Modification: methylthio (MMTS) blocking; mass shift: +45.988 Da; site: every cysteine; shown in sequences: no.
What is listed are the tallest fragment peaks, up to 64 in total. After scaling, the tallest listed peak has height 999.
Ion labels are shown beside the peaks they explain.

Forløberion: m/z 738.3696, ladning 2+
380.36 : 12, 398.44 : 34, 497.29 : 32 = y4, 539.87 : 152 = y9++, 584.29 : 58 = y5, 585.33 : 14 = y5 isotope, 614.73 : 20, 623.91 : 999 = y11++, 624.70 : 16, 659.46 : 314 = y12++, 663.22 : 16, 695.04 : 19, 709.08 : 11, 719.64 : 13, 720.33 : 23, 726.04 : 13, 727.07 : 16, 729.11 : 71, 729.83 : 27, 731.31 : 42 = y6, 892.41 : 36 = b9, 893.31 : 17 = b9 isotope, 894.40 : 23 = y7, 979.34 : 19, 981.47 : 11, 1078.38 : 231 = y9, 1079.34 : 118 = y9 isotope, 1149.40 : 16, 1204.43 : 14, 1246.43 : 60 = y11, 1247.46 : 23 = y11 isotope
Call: SAAPAPSYFSPQPR
Est. probability: 0.99
Alternative assignments: none in contention
Mods: none | Elemental formula: C67H98N18O20 | Calculated mass: 1474.7205 Da | Error: +2.8 ppm | Intensity explained: 86% | Bond coverage: 7 of 13 | Species: Bemisia tabaci | Order not fixed by the main ion series: S1-A2, P4-A5, P6-S7, P11-R14

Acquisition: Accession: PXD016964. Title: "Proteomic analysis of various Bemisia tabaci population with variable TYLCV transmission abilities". The sample was sourced from Bemisia tabaci. Proteolysis was carried out with trypsin. Instrument used: LTQ Orbitrap Velos. MS2 resolution: low (0.5 m/z tolerance).